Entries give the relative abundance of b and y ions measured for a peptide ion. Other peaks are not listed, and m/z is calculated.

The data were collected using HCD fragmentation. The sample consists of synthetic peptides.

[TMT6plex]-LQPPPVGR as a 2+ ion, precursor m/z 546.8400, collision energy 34
175.119 20 y1
232.140 3 y2
263.161 2 y5++
311.687 1 y6++
343.254 49 b1
428.262 4 y4
471.313 100 b2
525.314 12 y5
568.366 7 b3
622.367 76 y6
665.418 1 b4
750.426 21 y7
861.540 5 b6
918.561 5 b7

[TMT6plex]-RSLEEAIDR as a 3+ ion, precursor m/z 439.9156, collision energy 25
175.119 73 y1
358.219 18 b4++
422.740 18 b5++
458.258 18 b6++
474.267 18 y4
514.801 18 b7++
572.314 100 b8++
603.310 18 y5

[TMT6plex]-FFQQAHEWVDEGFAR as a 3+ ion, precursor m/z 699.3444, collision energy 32
175.119 11 y1
246.156 2 y2
377.239 6 b1
393.224 2 y3
450.246 17 y4
494.764 62 b6++
524.307 12 b2
559.285 100 b7++
579.289 41 y5
623.286 28 y10++
658.805 3 y11++
694.315 36 y6
701.859 14 b9++
759.372 25 b10++
780.424 33 b4
793.384 41 y7
823.894 6 b11++
851.461 76 b5
860.397 3 y14++
925.939 3 b13++
961.457 4 b14++
979.463 84 y8
988.520 5 b6
1108.506 57 y9
1117.563 3 b7
1245.565 18 y10
1316.602 4 y11

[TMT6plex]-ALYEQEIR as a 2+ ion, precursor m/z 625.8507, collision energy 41
175.119 86 y1
288.203 100 y2
301.207 58 b1
414.291 60 b2
417.246 5 y3
545.304 27 y4
577.355 54 b3
674.347 7 y5
706.397 53 b4
834.456 30 b5
837.410 13 y6
950.494 14 y7
963.498 21 b6

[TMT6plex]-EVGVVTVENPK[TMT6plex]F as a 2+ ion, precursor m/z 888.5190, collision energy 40
359.213 100 b1
458.281 30 b2
515.303 65 b3
523.344 7 y2
614.371 50 b4
620.397 64 y3
713.440 26 b5
734.440 13 y4
805.980 1 b11++
814.487 18 b6
863.482 7 y5
913.556 5 b7
962.551 3 y6
1042.598 7 b8
1063.599 4 y7
1156.641 5 b9
1162.667 3 y8
1318.757 1 y10

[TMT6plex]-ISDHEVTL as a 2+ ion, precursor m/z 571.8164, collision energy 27
233.150 10 y2
332.218 2 y3
341.690 13 b4++
406.211 100 b5++
455.745 82 b6++
506.269 37 b7++
545.313 5 b3
682.372 5 b4
811.415 8 b5
910.483 4 b6

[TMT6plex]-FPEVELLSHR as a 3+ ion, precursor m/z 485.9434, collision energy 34
156.593 2 y2++
175.119 24 y1
200.109 4 y3++
256.651 7 y4++
312.178 12 y2
313.193 7 y5++
377.239 57 b1
377.714 3 y6++
399.210 73 y3
427.248 1 y7++
474.291 2 b2
512.294 73 y4
603.334 100 b3
625.378 47 y5
702.402 35 b4
754.421 28 y6
831.445 40 b5
853.489 4 y7
944.529 7 b6

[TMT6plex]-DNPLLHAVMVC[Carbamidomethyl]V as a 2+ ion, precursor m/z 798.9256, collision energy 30
278.117 18 y2
345.197 4 b1
377.185 5 y3
459.240 4 b2
460.264 42 b6++
495.782 100 b7++
508.226 2 y4
545.316 100 b8++
610.837 90 b9++
660.371 37 b10++
669.377 12 b4
740.386 16 b11++
782.461 25 b5
815.390 4 y7
919.520 9 b6
990.557 8 b7
1089.625 6 b8
1220.666 4 b9

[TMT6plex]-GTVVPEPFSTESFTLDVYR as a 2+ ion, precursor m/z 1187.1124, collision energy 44
175.119 24 y1
287.192 19 b1
338.182 8 y2
388.239 100 b2
437.251 42 y3
487.308 75 b3
552.278 4 y4
586.376 29 b4
665.362 4 y5
683.429 2 b5
766.409 4 y6
812.472 11 b6
913.478 3 y7
1000.510 7 y8
1129.552 2 y9
1230.600 2 y10
1317.632 3 y11
1464.701 1 y12
1561.753 6 y13
1787.849 3 y15